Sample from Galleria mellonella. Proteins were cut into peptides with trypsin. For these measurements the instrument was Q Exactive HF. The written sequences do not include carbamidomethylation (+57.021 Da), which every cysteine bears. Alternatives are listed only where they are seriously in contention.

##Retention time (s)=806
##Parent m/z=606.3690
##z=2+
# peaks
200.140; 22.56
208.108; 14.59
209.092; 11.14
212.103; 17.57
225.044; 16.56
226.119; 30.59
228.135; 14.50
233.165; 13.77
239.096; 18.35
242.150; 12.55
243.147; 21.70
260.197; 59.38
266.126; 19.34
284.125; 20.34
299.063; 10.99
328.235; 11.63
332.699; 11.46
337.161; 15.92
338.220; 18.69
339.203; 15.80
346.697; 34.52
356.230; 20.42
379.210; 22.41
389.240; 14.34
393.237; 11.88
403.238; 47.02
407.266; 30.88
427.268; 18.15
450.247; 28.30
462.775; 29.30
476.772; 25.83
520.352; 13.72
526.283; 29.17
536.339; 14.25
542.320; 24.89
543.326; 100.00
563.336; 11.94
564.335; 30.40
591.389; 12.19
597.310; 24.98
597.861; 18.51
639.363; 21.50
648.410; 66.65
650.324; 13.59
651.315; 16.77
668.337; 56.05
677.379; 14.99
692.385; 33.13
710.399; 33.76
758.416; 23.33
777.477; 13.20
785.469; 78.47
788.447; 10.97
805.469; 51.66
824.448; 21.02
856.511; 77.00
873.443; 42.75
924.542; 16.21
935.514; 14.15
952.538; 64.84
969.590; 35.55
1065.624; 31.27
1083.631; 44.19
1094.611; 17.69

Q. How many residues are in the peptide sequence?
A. 11 residues long.

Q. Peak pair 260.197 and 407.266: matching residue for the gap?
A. The gap comes to 147.069. The residue that fits is phenylalanine (F), residue mass 147.068.

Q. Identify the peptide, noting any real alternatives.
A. KNIAHGALFLK (confident, 99%)

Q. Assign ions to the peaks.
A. 200.140 NI-CO internal, 226.119 b2-NH3, 228.135 NI internal, 242.150 GAL internal, 243.147 b2, 260.197 y2, 266.126 AHG internal, 328.235 a3, 337.161 AHGA internal, 338.220 b3-H2O, 339.203 b3-NH3, 346.697 b7(2+), 356.230 b3, 379.210 IAHG internal, 393.237 y7(2+), 403.238 b8(2+), 407.266 y3, 427.268 b4, 476.772 b9(2+), 520.352 y4, 542.320 y10(2+), 591.389 y5, 597.861 precursor-NH3(2+), 648.410 y6, 692.385 b7, 777.477 a8, 785.469 y7, 788.447 b8-NH3, 805.469 b8, 856.511 y8, 924.542 a9, 935.514 b9-NH3, 952.538 b9, 969.590 y9, 1065.624 b10, 1083.631 y10

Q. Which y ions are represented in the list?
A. y2, y3, y4, y5, y6, y7, y8, y9 and y10.

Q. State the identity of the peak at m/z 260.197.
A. m/z 260.197: y2, the last 2 residues (LK), charge 1+.